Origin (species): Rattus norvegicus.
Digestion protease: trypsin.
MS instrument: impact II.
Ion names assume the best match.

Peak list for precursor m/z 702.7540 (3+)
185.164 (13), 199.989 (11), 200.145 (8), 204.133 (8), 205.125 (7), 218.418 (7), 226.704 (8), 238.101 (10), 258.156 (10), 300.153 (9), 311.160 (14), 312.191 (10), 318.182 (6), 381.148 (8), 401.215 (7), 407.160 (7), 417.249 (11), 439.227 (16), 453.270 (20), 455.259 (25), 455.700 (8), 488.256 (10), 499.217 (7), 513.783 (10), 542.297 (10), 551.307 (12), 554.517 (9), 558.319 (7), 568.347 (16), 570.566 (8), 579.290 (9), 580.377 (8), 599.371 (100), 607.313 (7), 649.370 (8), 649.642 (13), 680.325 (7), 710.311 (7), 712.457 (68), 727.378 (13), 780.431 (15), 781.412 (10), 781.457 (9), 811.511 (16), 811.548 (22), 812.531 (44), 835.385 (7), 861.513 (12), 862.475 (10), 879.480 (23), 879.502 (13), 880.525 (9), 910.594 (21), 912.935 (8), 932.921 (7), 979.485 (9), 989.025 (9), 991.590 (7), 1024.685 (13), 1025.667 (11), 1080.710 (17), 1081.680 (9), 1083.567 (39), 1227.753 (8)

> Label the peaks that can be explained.
599.37 y5; 712.46 y6 +L; 910.59 y8 +VV; 1080.71 y10 +GL; 1227.75 y11 +F; 455.26 b4; 568.35 b5 +L; 780.43 b7 +PD; 879.50 b8 +V; 1083.57 b10 +FG; 862.48 b8-NH3; 318.18 internal-FGL; 417.25 internal-VFGL; 453.27 internal-LPLE

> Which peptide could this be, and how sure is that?
QVLNLPDVFGLVVLPLELK
Probability: 99%